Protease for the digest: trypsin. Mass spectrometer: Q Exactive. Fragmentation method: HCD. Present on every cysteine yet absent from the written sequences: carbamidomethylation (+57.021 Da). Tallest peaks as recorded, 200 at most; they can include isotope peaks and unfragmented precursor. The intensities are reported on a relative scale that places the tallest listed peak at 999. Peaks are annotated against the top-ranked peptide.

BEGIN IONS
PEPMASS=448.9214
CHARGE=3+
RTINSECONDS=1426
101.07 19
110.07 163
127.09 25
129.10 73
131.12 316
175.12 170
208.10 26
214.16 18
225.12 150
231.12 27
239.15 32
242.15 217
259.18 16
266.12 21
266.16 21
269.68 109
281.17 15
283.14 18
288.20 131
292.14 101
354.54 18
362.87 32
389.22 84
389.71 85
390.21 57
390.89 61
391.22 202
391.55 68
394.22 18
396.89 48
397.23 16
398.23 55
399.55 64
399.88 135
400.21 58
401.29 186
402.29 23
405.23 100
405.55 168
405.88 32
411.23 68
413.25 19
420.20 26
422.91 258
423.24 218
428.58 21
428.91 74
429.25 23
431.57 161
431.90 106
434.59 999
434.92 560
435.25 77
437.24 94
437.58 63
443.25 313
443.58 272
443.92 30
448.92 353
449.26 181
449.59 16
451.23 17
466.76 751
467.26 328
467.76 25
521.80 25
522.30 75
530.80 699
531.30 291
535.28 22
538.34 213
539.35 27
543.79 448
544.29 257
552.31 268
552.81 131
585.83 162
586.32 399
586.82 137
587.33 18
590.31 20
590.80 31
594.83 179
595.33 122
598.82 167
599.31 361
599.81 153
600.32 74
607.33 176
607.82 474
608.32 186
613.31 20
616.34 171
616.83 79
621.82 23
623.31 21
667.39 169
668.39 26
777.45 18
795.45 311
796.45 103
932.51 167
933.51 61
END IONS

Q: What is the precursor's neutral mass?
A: Subtract 1.00728 from the m/z and multiply the result by 3: 1343.742 Da.

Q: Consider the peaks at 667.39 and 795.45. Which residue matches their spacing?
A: Measured gap 128.06 versus residue mass 128.06: a match to glutamine (Q).

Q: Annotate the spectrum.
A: 175.12 [y1 +R]; 288.20 [y2 +L]; 401.29 [y3 +I]; 538.34 [y4 +H]; 269.68 [y4^2]; 667.39 [y5 +E]; 795.45 [y6 +Q]; 398.23 [y6^2]; 932.51 [y7 +H]; 466.76 [y7^2]; 552.31 [y8^2 +K[+43.0058]]; 616.34 [y9^2 +Q]; 411.23 [y9^3]; 242.15 [b2 +IQ]; 413.25 [b3 +K[+43.0058]]; 389.22 [y6-H2O^2]; 389.71 [y6-NH3^2]; 543.79 [y8-NH3^2]; 607.33 [y9-H2O^2]; 607.82 [y9-NH3^2]; 225.12 [b2-NH3]; 214.16 [a2]; 443.25 [precursor-NH3^3]; 448.92 [precursor^3]; 266.12 [HQ internal]; 101.07 [immonium Q]; 110.07 [immonium H]; 390.21 [y6-NH3^2 13C]; 402.29 [y3 13C]; 443.58 [precursor-NH3^3 13C]; 443.92 [precursor-NH3^3 13C2]; 449.26 [precursor^3 13C]; 449.59 [precursor^3 13C2]; 467.26 [y7^2 13C]; 467.76 [y7^2 13C2]; 539.35 [y4 13C]; 544.29 [y8-NH3^2 13C]; 552.81 [y8^2 13C]; 608.32 [y9-NH3^2 13C]; 616.83 [y9^2 13C]; 668.39 [y5 13C]; 796.45 [y6 13C]; 933.51 [y7 13C]

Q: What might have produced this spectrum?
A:
* IQK[+43.0058]HQEHILR (0.90)